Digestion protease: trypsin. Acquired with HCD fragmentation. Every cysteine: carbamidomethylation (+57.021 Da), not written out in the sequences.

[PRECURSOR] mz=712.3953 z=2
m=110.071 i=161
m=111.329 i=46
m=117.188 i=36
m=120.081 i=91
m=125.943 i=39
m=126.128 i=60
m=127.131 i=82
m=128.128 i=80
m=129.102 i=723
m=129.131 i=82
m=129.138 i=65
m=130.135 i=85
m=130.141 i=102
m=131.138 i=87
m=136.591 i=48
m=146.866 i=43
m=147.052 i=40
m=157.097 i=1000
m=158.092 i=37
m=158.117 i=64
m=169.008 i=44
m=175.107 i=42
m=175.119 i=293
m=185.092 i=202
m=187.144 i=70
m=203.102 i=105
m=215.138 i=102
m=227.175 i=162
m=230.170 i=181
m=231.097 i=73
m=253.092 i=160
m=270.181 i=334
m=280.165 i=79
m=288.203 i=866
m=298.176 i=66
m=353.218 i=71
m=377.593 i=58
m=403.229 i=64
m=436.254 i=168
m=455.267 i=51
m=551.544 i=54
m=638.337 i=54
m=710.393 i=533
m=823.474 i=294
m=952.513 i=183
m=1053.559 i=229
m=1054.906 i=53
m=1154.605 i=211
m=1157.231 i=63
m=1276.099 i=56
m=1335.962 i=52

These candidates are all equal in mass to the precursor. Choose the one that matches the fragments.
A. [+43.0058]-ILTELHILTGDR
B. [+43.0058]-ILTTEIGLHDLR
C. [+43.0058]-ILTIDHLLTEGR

[+43.0058]-ILTTEIGLHDLR, candidate B. Per candidate, the matched b and y ions number 5 for A, 10 for B and 5 for C.

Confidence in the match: 0.99
Fragment ions:
m/z 175.119: y1
m/z 288.203: y2
m/z 403.229: y3
m/z 710.393: y6
m/z 823.474: y7
m/z 952.513: y8
m/z 1053.559: y9
m/z 1154.605: y10
m/z 157.097: b1
m/z 270.181: b2
m/z 158.092: y1-NH3
m/z 353.218: b3-H2O
m/z 129.102: a1
m/z 175.107: int(TT-CO)
m/z 185.092: int(TT-H2O)
m/z 187.144: int(LT-CO)
m/z 203.102: int(TT)
m/z 215.138: int(LT)
m/z 231.097: int(TE)
m/z 253.092: int(HD)
m/z 110.071: imm. H